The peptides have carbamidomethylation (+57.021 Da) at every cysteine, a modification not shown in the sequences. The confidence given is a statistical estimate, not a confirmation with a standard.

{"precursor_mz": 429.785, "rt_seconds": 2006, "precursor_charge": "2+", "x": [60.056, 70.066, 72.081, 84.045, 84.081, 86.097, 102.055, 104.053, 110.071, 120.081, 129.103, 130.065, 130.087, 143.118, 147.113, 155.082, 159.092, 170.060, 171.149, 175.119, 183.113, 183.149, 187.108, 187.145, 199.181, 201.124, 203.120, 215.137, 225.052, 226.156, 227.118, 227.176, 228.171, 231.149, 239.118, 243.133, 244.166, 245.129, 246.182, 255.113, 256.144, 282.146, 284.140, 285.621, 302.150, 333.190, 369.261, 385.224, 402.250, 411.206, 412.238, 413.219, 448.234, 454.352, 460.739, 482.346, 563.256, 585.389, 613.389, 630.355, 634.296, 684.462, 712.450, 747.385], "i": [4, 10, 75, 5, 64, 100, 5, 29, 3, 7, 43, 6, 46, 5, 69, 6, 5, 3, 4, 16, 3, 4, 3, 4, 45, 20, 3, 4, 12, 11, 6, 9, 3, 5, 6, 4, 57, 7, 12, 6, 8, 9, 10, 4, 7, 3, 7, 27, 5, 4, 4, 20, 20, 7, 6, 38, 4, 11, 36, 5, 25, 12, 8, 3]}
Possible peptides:
* RLVIMVK, 0.75
Precursor neutral mass: 857.555 Da
Explained peaks: immonium L/I (86.10), immonium V (72.08), y1 (147.11), immonium K-NH3 (84.08), y1-NH3 (130.09), y1-H2O (129.10), b4 (482.35), b5 (613.39), immonium M (104.05), a6 (684.46), y2 (246.18), a5 (585.39), b6 (712.45), a4 (454.35), b3 (369.26), y2-H2O (228.17)

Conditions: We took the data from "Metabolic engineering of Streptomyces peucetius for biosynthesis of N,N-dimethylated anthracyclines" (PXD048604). The specimen is from Streptomyces peucetius subsp. caesius. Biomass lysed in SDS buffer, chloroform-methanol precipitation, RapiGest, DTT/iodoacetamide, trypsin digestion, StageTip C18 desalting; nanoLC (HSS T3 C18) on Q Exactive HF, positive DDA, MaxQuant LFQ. Enzymatic digestion was performed using trypsin. Fragmentation was carried out by HCD, with Q Exactive HF as the instrument.